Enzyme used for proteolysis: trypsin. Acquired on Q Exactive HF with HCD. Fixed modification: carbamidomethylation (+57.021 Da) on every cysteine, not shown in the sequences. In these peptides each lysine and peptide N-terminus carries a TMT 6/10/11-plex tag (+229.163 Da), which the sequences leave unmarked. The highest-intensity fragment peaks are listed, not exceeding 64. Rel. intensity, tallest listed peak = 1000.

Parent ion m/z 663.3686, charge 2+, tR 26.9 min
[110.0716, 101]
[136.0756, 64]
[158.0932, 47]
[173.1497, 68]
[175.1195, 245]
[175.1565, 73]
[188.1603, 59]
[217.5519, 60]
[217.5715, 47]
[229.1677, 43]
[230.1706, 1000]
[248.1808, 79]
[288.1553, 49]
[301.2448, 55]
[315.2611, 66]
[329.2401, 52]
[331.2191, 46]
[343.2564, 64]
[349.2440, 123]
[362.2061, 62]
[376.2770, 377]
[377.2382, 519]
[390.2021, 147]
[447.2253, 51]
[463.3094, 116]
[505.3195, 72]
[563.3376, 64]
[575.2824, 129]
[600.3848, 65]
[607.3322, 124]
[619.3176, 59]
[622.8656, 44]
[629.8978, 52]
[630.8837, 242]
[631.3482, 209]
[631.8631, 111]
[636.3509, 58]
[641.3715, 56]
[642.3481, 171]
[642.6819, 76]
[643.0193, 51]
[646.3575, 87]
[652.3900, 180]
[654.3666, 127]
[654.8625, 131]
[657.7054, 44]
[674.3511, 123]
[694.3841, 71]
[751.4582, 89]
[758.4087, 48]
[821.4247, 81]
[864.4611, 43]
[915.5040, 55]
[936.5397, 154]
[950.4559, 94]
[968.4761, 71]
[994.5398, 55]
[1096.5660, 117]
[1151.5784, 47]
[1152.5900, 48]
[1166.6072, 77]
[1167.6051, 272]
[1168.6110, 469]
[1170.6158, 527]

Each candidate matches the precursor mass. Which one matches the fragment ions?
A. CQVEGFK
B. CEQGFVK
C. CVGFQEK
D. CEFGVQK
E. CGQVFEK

E. Totals of matched b and y ions: 4 for A, 4 for B, 6 for C, 4 for D and 11 for E.

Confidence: 99%
Ion assignments:
230.1706,intact tag
376.2770,y1
652.3900,y3
936.5397,y6
390.2021,b1
654.8625,prec-NH3^2
575.2824,b3
654.3666,prec-H2O^2
674.3511,b4
950.4559,b6
751.4582,y4
646.3575,a4
821.4247,b5
505.3195,y2
362.2061,a1
447.2253,b2